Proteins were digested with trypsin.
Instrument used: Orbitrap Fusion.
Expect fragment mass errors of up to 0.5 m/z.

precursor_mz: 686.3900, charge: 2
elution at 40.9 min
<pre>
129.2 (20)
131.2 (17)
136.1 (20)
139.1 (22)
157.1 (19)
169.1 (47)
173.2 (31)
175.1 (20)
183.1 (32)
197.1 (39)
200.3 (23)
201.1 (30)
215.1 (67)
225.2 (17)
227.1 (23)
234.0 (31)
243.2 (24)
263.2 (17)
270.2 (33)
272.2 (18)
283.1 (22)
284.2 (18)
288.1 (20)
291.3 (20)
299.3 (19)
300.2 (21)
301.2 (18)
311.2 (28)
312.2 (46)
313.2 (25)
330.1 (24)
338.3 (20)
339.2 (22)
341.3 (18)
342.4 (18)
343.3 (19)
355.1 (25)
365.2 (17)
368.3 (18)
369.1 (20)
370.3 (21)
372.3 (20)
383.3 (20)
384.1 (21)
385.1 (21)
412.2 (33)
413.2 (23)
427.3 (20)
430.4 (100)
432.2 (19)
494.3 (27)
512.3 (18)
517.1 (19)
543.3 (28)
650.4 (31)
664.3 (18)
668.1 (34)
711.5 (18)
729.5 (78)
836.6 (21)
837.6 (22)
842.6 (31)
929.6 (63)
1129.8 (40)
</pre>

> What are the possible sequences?
EISLSLGELPVSK, 0.99

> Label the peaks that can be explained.
y1-H2O: 129.2
a2: 215.1
b2-H2O: 225.2
y2: 234.0
b2: 243.2
b3-H2O: 312.2
b3: 330.1
y4: 430.4
b5-H2O: 512.3
y5: 543.3
y7-H2O: 711.5
y7: 729.5
y8: 842.6
y9: 929.6
y11: 1129.8

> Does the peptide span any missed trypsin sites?
Missed sites: 0.

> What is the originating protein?
Flagellum-specific ATP synthase (fliI, P57178), residues 296 to 308.

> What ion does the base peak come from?
m/z 430.4 is y4: the last 4 residues (PVSK), charge 1+.